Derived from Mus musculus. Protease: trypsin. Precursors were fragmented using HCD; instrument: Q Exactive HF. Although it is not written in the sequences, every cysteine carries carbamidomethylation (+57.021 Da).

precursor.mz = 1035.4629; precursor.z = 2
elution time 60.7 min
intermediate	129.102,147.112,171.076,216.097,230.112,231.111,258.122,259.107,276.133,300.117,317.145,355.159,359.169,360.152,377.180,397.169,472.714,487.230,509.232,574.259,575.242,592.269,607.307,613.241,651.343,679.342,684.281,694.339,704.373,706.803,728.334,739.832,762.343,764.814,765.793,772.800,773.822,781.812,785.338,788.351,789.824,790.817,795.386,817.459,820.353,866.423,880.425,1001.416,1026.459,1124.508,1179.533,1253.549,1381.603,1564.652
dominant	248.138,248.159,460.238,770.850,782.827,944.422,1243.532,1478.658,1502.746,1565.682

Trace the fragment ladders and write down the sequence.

Precursor at m/z 1035.4629 and 2+, hence neutral mass 2068.911 Da.

y series, reading in from the C-terminus, initial value water plus a proton (19.018):
y1 147.112: +128.094 = K
y2 248.159: +101.047 = T
y4 460.238: +212.079 = a gap (could be D + P, in either order)
y5 607.307: +147.069 = F
y6 694.339: +87.032 = S
y7 795.386: +101.047 = T
y8 866.423: +71.037 = A
y10 1124.508: +258.085 = tentatively E + E
y11 1253.549: +129.041 = E
y? 1381.603: +128.054 = a gap (could be Q, or A + G, in either order)
y? 1478.658: +97.055 = P
y? 1565.682: +87.024 = S
Step from the last y ion to MH+: 504.24 = a gap, not read here

For the b series, read from the N-terminus and start from a proton (1.007):
b2 276.133: +275.126 = a gap (could be F + Q, or K + M(+15.99), in either order)
b3 377.180: +101.047 = T
b5 592.269: +215.089 = a gap (could be N + T, or Q + S, in either order)

Given the precursor mass, the b ion at 377.180 and the y ion at 1565.682 break bonds that are 128.06 apart: Q

Putting the steps together: (275.126 Da)TQSP(128.054 Da)E(258.085 Da)ATSF(212.079 Da)TK. This is not a full sequence.

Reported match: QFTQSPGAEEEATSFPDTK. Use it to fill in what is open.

275.126 Da is QF, whose residues add up to 275.127.
128.054 Da is GA, whose residues add up to 128.059.
258.085 Da is EE, whose residues add up to 258.085.
212.079 Da is PD, whose residues add up to 212.080.
Whole peptide: calculated 2068.923 Da, measured 2068.911.

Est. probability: 99%
Annotated peaks:
129.102  y1-H2O
147.112  y1
216.097  int QS
230.112  int TQ
248.138  a2
248.159  y2
258.122  b2-H2O
259.107  b2-NH3
276.133  b2
317.145  int TQS
355.159  int PGAE
359.169  b3-H2O
360.152  b3-NH3
377.180  b3
460.238  y4
487.230  b4-H2O
574.259  b5-H2O
575.242  b5-NH3
592.269  b5
607.307  y5
613.241  int PGAEEE
694.339  y6
728.334  b7-H2O
739.832  y14++
795.386  y7
866.423  y8
1026.459  prec-H2O++
1124.508  y10
1253.549  y11
1381.603  y13
1478.658  y14
1565.682  y15